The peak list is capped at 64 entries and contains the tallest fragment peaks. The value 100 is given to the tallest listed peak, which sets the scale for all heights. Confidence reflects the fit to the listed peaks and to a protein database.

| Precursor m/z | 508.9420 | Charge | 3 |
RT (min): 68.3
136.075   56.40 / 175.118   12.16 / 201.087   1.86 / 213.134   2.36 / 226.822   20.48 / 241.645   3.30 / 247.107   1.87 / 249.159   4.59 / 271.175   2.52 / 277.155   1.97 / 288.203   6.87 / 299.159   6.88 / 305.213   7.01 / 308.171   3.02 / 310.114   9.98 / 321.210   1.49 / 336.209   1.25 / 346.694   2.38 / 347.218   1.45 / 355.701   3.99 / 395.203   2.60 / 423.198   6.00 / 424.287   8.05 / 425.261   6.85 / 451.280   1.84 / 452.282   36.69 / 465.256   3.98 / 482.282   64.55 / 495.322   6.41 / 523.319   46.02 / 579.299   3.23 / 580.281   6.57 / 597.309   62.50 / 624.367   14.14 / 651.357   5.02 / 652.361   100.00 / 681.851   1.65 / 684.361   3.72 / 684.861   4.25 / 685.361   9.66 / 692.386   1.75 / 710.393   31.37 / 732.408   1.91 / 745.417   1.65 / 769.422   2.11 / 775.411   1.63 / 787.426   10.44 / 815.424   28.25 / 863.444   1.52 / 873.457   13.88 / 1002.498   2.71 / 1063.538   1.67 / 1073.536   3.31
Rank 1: [TMTpro]-FAEYLDGHIR
Confidence: secure, 99%
Modifications: a TMTpro tag on the N-terminus | Formula: C64[13C]7H106N16[15N]2O19 | Share of listed intensity explained: 90% | Organism: Bdellovibrio bacteriovorus | Order not shown by the fragments: none
Fragment ions:
136.075   56.40 immonium Y / 175.118   12.16 y1 / 201.087   1.86 internal AE / 213.134   2.36 y3++ / 226.822   20.48 n/a / 241.645   3.30 y4++ / 247.107   1.87 n/a / 249.159   4.59 internal YL-CO / 271.175   2.52 y2-NH3 / 277.155   1.97 internal YL / 288.203   6.87 y2 / 299.159   6.88 y5++ / 305.213   7.01 intact tag / 308.171   3.02 internal GHI / 310.114   9.98 internal DGH / 321.210   1.49 n/a / 336.209   1.25 n/a / 346.694   2.38 y6-H2O++ / 347.218   1.45 n/a / 355.701   3.99 y6++ / 395.203   2.60 n/a / 423.198   6.00 internal LDGH / 424.287   8.05 a1 / 425.261   6.85 y3 / 451.280   1.84 n/a / 452.282   36.69 b1 / 465.256   3.98 y4-NH3 / 482.282   64.55 y4 / 495.322   6.41 a2 / 523.319   46.02 b2 / 579.299   3.23 y5-H2O / 580.281   6.57 y5-NH3 / 597.309   62.50 y5 / 624.367   14.14 a3 / 651.357   5.02 n/a / 652.361   100.00 b3 / 681.851   1.65 n/a / 684.361   3.72 n/a / 684.861   4.25 n/a / 685.361   9.66 n/a / 692.386   1.75 y6-H2O / 710.393   31.37 y6 / 732.408   1.91 n/a / 745.417   1.65 n/a / 769.422   2.11 n/a / 775.411   1.63 n/a / 787.426   10.44 a4 / 815.424   28.25 b4 / 863.444   1.52 n/a / 873.457   13.88 y7 / 1002.498   2.71 y8 / 1063.538   1.67 n/a / 1073.536   3.31 y9

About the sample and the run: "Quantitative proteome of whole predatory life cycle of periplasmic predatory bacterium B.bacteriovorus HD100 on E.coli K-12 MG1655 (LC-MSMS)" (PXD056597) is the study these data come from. Origin (species): Bdellovibrio bacteriovorus HD100. Sample conditions: strain: HD100 and K-12 MG1655; material: cell pellet; genotype: wild type; medium: Ca/HEPES buffer. Digestion of the proteins employed trypsin. Which instrument? Orbitrap Fusion Lumos.